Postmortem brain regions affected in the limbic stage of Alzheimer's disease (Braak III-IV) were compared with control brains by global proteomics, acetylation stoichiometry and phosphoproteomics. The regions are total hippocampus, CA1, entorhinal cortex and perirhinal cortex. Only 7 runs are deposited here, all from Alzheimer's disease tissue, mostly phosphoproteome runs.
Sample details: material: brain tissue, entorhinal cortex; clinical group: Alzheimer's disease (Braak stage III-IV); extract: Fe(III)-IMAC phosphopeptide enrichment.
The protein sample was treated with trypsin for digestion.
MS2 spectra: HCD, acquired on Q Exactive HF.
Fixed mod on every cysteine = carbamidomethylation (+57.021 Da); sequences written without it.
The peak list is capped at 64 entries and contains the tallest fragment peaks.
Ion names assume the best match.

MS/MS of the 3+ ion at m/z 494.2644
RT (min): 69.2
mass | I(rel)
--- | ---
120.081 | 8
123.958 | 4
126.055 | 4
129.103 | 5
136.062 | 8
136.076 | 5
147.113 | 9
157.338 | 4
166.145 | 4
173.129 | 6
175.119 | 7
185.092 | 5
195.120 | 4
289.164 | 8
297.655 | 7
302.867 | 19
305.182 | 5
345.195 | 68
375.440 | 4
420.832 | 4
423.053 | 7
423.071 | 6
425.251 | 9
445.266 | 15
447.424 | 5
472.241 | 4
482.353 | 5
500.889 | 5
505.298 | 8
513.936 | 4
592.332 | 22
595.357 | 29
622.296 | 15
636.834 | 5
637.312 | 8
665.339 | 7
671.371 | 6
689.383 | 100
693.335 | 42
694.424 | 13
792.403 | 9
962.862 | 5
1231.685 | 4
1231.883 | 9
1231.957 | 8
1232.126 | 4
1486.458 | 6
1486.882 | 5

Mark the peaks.
ion	m/z
y7	689.38
y7^2	345.20
b6	693.34
b6-H3PO4	595.36
y6	592.33
b5	622.30
b7-H3PO4	694.42
b4-H3PO4	425.25
y1	147.11
b7	792.40
y5	505.30
a6	665.34
y7-H2O	671.37
y3	305.18
y1-H2O	129.10
int. PS	185.09
int. PSTVS	472.24

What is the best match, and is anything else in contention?
KNS[Phospho]LVAVPSTVSAK
How sure: secure
Close rivals: none found

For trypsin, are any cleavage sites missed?
1 missed: after K1.

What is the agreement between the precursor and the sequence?
The calculated m/z equals 494.2639; accordingly, the error equals +1.1 ppm.

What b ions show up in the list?
b5, b6 and b7.

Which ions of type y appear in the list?
y1, y3, y5, y6 and y7.